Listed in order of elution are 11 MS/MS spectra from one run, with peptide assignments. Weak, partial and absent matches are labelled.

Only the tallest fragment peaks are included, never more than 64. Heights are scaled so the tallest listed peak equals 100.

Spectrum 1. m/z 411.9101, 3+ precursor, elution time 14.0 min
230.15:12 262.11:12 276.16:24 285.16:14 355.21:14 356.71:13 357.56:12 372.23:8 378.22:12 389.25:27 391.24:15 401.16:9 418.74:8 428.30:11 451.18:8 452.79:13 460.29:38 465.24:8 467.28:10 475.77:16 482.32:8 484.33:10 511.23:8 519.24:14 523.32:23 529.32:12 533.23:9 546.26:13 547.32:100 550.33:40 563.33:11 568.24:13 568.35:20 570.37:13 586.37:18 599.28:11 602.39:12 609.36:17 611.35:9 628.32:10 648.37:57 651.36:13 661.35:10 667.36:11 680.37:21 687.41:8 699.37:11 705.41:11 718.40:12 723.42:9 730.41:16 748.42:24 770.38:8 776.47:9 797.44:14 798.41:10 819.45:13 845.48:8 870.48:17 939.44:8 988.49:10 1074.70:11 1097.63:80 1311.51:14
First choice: RKLTSTSAITR
Conf.: 0.90
Matched peaks:
mz,ion
372.23,y3-17
389.25,y3
460.29,y4
547.32,y5
568.35,b5-18
586.37,b5
648.37,y6
687.41,b6
845.48,b8

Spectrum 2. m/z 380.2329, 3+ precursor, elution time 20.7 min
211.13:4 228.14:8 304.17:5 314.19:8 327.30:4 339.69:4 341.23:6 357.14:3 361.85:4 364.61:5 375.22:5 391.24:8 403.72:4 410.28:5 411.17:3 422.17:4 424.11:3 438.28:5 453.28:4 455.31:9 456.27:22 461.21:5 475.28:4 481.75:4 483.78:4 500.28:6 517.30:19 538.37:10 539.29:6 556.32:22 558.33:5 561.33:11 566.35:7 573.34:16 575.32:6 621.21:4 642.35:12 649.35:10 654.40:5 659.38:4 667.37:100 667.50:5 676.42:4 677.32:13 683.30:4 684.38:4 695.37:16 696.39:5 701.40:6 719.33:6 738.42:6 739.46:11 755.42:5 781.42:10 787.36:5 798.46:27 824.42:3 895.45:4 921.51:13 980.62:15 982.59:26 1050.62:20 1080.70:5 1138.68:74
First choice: ARLPQEIRR
Conf.: 0.99
Matched peaks:
mz,ion
211.13,b4-17^2
314.19,y2-17
341.23,b3
410.28,a4
438.28,b4
456.27,y7^2
556.32,y4-17
573.34,y4
684.38,y5-17
695.37,b6
701.40,y5
781.42,y6-17
798.46,y6
1050.62,y8-17
1138.68,parent

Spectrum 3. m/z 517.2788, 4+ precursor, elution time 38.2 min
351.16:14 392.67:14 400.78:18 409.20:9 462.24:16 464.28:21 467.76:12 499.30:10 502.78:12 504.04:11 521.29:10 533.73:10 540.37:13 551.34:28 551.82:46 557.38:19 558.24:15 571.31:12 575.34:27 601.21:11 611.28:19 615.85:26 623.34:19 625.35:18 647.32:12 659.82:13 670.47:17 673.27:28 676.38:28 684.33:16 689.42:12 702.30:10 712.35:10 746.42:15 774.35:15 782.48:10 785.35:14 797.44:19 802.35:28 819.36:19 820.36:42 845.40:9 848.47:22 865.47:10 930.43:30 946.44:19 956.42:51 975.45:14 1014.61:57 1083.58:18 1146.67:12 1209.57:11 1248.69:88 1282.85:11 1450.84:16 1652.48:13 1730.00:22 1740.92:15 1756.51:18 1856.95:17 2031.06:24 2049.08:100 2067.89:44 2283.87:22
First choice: QAHHTDKFSSQELILRR
Conf.: 0.90
Matched peaks:
mz,ion
464.28,y7^2
499.30,y8-17^2
540.37,y4-17
557.38,y4
558.24,b5-17
615.85,y10-18^2
670.47,y5
673.27,b6-17
746.42,y12^2
782.48,y6-17
865.47,y14^2
1014.61,y8
1248.69,y10
Another precursor seems to contribute: HRDYETATLSDIK (3+, m/z 516.93): b3 409.20, y5 575.34, y6 676.38, y8 848.47

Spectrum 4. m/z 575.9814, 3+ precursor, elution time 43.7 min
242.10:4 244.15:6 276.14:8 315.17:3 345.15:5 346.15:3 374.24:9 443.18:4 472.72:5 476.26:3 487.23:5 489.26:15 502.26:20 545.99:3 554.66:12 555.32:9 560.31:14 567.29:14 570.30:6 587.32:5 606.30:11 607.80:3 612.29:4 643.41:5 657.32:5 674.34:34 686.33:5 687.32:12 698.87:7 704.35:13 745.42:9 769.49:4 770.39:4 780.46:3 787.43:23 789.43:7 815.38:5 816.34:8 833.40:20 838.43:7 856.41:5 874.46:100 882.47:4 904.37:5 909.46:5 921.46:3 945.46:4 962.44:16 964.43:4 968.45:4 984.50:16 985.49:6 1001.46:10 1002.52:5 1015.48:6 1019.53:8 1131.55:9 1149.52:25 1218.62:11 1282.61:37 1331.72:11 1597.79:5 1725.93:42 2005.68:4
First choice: RLLGM[Oxidation]ETEHQALLAK
Conf.: 0.90
Matched peaks:
mz,ion
570.30,y10^2
587.32,b5
606.30,b10^2
643.41,y6
780.46,y7
882.47,b8-64
1282.61,b11
1725.93,parent
Another precursor seems to contribute: FQSLNADINK (2+, m/z 575.30): y3 374.24, y4 489.26, y6 674.34, y7 787.43, y8 874.46, y9 1002.52

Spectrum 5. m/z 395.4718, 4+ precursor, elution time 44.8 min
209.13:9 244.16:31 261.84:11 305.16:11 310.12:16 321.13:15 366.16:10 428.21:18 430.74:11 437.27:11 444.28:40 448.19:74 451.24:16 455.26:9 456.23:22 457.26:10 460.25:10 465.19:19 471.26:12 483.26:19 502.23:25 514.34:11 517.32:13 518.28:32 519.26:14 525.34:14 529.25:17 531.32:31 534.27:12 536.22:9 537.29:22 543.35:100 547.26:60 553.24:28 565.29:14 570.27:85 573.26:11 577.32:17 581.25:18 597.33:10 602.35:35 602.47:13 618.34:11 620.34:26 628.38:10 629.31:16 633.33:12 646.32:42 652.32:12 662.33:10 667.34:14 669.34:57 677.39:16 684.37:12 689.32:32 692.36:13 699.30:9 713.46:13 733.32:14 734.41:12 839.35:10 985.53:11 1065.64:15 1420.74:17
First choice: LKAQLNELVNSHGR
Conf.: 0.60
Next best: anything else - 0.40
Matched peaks:
mz,ion
456.23,y4
553.24,y5-17
570.27,y5
597.33,b11-17^2
652.32,y6-17
669.34,y6

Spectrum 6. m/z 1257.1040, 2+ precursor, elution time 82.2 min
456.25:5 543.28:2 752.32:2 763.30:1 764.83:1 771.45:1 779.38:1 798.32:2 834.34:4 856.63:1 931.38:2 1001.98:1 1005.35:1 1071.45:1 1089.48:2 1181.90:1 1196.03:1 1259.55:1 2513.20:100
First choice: EATNTTSEPSAPSQDLLDLSPSPR
Conf.: 0.60
Next best: anything else - 0.40
Matched peaks:
mz,ion
456.25,y4
543.28,y5
834.34,b8
1071.45,b11-18
1089.48,b11
2513.20,parent

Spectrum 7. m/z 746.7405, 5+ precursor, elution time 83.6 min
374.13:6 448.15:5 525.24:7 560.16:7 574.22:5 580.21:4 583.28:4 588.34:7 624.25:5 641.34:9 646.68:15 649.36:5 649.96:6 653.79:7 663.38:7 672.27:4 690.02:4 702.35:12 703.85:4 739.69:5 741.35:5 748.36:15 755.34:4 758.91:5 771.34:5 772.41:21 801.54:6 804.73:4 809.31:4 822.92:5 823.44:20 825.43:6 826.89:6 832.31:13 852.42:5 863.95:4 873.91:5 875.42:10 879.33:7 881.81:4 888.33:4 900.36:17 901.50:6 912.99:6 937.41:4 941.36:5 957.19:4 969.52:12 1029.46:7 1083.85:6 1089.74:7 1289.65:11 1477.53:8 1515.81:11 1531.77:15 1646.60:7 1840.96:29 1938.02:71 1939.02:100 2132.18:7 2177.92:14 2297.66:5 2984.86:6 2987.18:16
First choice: KPEDWDEEM[Oxidation]DGEWEPPVIQNPEYKGEWKPR
Conf.: 0.90
Matched peaks:
mz,ion
580.21,b9-17^2
646.68,y16^3
649.36,int. PPVIQN
702.35,y11^2
771.34,b6
772.41,y6
822.92,y13^2
832.31,b13^2
863.95,y14-17^2
888.33,b14-17^2
900.36,b7
969.52,y16^2
1289.65,y10
1477.53,b12
1531.77,y12
1646.60,b13-17
1840.96,y15
1938.02,y16
1939.02,y16 isotope

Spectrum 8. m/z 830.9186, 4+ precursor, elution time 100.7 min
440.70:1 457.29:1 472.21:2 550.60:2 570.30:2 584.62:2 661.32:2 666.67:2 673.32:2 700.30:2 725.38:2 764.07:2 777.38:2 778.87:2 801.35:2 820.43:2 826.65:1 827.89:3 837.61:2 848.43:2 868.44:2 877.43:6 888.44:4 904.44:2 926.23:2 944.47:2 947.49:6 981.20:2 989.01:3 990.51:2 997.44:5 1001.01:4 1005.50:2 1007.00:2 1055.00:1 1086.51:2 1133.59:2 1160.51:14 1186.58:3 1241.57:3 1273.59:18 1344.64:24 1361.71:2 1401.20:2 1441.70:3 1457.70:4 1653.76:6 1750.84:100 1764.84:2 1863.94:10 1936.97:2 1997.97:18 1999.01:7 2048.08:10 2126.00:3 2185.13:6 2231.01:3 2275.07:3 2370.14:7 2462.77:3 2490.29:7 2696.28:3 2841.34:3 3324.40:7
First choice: SPEEGAETPVYLALLPPDAEGPHGQFVSEKR
Conf.: 0.90
Matched peaks:
mz,ion
778.87,y14^2
826.65,parent-17^4
989.01,y18^2
997.44,b10
1160.51,b11
1273.59,b12
1344.64,b13
1441.70,y13
1457.70,b14
1750.84,y16
1863.94,y17
2048.08,y19

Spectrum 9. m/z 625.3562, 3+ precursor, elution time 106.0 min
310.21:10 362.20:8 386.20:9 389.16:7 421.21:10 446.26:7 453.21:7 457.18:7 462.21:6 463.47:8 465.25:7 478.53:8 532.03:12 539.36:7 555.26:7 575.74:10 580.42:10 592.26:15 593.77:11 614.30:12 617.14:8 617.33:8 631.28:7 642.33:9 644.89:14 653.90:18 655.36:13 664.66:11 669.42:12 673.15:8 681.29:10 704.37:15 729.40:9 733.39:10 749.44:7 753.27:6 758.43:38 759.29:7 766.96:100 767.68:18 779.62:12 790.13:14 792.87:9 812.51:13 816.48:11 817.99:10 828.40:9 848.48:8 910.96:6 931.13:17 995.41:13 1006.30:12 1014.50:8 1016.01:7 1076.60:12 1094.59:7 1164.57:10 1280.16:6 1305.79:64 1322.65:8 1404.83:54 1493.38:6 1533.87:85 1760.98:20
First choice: [Acetyl]-AEVQVLVLDGRGHLLGR
Conf.: 0.90
Matched peaks:
mz,ion
644.89,y12-17^2
758.43,y14-17^2
766.96,y14^2
816.48,y15^2
848.48,y8-17
1076.60,y10-17
1305.79,y12
1404.83,y13
1760.98,y16

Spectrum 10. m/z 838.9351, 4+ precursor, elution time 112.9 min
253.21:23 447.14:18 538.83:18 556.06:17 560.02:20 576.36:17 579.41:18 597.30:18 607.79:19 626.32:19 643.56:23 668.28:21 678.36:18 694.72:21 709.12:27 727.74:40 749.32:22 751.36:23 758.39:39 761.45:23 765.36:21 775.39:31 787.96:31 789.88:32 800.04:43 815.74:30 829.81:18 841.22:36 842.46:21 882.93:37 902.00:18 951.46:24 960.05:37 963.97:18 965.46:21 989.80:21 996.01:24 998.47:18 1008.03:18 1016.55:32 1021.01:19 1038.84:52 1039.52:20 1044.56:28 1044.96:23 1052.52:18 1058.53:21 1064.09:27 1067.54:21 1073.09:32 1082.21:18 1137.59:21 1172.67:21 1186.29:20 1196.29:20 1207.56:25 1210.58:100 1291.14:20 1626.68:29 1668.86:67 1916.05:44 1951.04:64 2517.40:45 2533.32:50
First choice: LLEYM[Oxidation]AHIAPEVVGQVAIPMTGMINGNQAIR
Conf.: 0.60
Next best: anything else - 0.40
Matched peaks:
mz,ion
758.39,y14^2
1016.55,y9
1058.53,b9
1137.59,b10-18
1291.14,b24^2
1668.86,y16-17
1951.04,b18

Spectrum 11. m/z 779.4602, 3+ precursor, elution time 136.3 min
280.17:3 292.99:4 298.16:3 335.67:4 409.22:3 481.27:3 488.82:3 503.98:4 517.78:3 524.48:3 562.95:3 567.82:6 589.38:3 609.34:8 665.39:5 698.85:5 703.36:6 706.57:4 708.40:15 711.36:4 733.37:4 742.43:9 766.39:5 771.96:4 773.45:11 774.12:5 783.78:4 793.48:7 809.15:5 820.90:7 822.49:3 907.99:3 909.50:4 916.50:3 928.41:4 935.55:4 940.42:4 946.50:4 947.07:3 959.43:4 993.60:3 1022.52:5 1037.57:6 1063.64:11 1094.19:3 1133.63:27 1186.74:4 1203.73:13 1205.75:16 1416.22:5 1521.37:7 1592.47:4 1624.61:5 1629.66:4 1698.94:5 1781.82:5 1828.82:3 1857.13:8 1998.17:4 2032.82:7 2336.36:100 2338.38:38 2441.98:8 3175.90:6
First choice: IPQAALAKPISIPTNLVSLFSR
Conf.: 0.90
Matched peaks:
mz,ion
409.22,y3
481.27,b5
609.34,y5
665.39,b7
708.40,y6
773.45,parent-18^3
793.48,b8
1133.63,y10
1203.73,b12
1998.17,y19
2336.36,parent

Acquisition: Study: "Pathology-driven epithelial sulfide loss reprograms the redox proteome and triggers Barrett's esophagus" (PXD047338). This sample is of Homo sapiens origin. Conditions of this sample: material: esophageal biopsy. Enzymatic digestion was performed using trypsin. MS/MS acquired on timsTOF Pro 2.